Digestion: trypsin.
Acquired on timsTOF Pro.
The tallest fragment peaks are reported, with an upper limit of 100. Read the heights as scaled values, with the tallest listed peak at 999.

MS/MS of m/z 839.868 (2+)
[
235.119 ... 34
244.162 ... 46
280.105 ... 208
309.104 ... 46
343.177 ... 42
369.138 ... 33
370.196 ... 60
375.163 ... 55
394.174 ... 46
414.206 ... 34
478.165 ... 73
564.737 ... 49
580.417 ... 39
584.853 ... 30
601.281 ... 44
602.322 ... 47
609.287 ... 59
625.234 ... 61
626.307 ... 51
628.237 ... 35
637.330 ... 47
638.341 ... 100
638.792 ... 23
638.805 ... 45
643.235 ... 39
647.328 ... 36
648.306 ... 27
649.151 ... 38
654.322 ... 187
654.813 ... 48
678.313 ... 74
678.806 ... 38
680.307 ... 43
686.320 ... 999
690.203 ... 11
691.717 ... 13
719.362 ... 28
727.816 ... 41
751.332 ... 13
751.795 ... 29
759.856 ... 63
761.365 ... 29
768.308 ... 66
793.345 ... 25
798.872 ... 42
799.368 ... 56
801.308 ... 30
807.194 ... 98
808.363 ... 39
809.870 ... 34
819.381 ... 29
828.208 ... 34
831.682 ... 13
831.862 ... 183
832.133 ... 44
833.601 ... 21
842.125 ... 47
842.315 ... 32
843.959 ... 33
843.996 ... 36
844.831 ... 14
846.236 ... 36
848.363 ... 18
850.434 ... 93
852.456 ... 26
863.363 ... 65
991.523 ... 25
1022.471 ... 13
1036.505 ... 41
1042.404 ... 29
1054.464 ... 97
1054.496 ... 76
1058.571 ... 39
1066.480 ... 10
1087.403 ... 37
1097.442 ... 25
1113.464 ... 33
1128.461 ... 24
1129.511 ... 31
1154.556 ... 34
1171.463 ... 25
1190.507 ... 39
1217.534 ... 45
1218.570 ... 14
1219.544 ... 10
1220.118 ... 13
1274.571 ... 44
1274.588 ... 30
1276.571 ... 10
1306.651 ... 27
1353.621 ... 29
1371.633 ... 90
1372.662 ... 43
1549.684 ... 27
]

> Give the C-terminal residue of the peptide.
Lysine (K)

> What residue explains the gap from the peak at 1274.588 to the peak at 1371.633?
For a gap of 97.045, the match is proline (P), with residue mass 97.053.

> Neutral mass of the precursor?
1677.721 Da; that is (m/z − 1.00728) times 2.

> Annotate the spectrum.
y2 +PK (244.162), y5 +QQH (637.330), y7 +NV (850.434), y9 +GM(ox) (1054.496), y10 2+ +Y (609.287), y11 +G (1274.588), y12 +P (1371.633), y12 2+ (686.320), y13 2+ +F (759.856), b5 (625.234), b9 (1042.404), y6-NH3 (719.362), y12-CH4SO 2+ (654.322), y13-NH3 2+ (751.332), a2 (280.105), internal-PGYG (375.163)

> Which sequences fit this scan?
C(cam)FPGYGM(ox)NVQQHPK [99%]

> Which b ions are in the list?
b5 and b9.

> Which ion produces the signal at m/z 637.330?
The signal at m/z 637.330 corresponds to y5, namely the last 5 residues (QQHPK), charge 1+.

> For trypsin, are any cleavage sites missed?
No, none.